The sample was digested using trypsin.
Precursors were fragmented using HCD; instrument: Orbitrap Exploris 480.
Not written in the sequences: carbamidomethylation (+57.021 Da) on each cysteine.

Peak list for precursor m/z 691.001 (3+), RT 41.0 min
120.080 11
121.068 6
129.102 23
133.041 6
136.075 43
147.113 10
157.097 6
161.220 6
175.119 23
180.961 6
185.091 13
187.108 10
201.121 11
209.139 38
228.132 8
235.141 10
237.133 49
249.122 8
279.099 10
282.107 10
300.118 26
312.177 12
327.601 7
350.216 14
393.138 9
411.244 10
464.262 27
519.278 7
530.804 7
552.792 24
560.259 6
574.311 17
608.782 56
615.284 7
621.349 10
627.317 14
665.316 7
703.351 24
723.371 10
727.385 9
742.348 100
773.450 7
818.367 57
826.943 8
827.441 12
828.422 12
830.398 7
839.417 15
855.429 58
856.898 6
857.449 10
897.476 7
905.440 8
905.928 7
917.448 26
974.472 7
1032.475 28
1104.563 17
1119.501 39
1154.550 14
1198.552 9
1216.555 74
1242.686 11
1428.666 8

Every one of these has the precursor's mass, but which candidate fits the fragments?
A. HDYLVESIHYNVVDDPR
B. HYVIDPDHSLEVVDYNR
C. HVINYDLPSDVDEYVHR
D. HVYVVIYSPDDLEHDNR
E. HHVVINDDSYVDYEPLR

Candidate C, HVINYDLPSDVDEYVHR. Matched b and y fragment ions: 2 for A, 2 for B, 20 for C, 2 for D and 2 for E.

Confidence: 0.99
Explained peaks: 742.348: b6, 1216.555: y10, 855.429: b7, 818.367: y6, 608.782: y10^2, 237.133: b2, 136.075: imm(Y), 1119.501: y9, 209.139: a2, 1032.475: y8, 464.262: b4, 300.118: int(PSD), 917.448: y7, 703.351: y5, 175.119: y1, 574.311: y4, 627.317: b5, 350.216: b3, 1154.550: b10, 185.091: int(PS), 827.441: a7, 312.177: y2, 282.107: int(PSD-H2O), 279.099: int(YD), 411.244: y3, 393.138: int(NYD), 1198.552: y10-H2O, 228.132: int(IN), 665.316: y11^2, 560.259: y9^2, 157.097: int(PS-CO)